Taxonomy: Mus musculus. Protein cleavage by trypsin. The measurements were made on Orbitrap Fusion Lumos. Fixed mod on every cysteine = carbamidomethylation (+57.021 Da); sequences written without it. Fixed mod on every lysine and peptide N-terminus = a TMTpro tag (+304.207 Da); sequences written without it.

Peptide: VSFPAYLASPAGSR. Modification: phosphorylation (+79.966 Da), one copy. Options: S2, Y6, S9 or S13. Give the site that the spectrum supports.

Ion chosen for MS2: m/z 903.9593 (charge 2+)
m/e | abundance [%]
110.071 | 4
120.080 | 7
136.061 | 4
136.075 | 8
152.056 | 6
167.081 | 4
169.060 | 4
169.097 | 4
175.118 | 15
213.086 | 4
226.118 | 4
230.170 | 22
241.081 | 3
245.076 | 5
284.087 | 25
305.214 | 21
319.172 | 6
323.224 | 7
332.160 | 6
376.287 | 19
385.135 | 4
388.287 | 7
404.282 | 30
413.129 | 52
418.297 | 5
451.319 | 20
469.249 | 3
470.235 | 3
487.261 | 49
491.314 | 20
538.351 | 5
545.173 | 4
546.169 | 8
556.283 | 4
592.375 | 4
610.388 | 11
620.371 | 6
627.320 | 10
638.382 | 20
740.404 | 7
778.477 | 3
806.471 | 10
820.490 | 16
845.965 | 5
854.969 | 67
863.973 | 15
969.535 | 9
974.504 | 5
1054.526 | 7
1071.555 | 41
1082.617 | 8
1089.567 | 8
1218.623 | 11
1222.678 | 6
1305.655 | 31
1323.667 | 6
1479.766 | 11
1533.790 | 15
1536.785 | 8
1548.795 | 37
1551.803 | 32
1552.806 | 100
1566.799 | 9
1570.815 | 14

The signal assigned to b6 at 969.535 and b7 at 1082.617 is compatible with S9 and not with Y6. When tested against y3 at 319.172 and y5 at 487.261, the placement at S9 holds and the placement at S13 does not. The observation of b2 at 491.314, b3 at 638.382 and b5 at 806.471 is consistent with S9 and inconsistent with S2. It sits on S9: VSFPAYLAS(+79.97)PAGSR.

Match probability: 99%
Peak annotations: 120.080 [immonium F], 136.075 [immonium Y], 169.097 [internal PA], 175.118 [y1], 226.118 [internal PAG], 305.214 [tag ion], 319.172 [y3], 332.160 [internal SFP], 376.287 [a1], 404.282 [b1], 469.249 [y5-H2O], 470.235 [y5-NH3], 487.261 [y5], 491.314 [b2], 556.283 [y6-H3PO4], 610.388 [a3], 620.371 [b3-H2O], 627.320 [y7-H3PO4], 638.382 [b3], 740.404 [y8-H3PO4], 778.477 [a5], 806.471 [b5], 854.969 [p-H3PO4++], 969.535 [b6], 974.504 [y10-H3PO4], 1071.555 [y11-H3PO4], 1082.617 [b7], 1218.623 [y12-H3PO4], 1222.678 [b9-H3PO4], 1305.655 [y13-H3PO4]